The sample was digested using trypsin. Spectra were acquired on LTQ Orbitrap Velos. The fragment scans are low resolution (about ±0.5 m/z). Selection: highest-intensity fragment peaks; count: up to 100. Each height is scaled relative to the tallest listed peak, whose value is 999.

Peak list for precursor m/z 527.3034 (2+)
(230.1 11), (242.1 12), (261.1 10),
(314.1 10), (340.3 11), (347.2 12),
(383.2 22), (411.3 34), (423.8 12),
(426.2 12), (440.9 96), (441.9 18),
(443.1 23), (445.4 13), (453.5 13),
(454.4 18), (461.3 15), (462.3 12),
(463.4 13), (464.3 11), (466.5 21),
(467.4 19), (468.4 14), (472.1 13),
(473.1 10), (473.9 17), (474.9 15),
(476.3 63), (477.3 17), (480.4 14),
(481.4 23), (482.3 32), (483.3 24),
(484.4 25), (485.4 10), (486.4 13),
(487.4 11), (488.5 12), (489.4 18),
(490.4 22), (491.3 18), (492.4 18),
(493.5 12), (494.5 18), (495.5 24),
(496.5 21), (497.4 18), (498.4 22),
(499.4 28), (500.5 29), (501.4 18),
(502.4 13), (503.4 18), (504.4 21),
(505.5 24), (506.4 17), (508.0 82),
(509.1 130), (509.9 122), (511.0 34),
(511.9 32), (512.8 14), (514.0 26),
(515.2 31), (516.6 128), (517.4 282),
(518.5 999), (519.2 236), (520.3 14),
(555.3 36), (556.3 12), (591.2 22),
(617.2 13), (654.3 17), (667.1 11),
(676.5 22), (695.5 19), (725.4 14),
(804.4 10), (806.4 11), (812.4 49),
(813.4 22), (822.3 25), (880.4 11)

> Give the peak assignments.
383.2 b4-NH3, 481.4 b5-H2O, 482.3 b5-NH3, 484.4 y4, 485.4 y4 13C, 499.4 b5, 518.5 precursor-H2O++, 519.2 precursor-NH3++, 555.3 y5, 556.3 y5 13C, 812.4 y8, 813.4 y8 13C

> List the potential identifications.
QLSAVAHSLK
Assignment confidence: almost certain

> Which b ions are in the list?
b5.

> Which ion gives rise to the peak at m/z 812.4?
The m/z 812.4 peak is y8, meaning the last 8 residues (SAVAHSLK), charge 1+.

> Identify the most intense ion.
The peak at m/z 518.5 comes from precursor-H2O++, that is, the whole peptide after loss of water.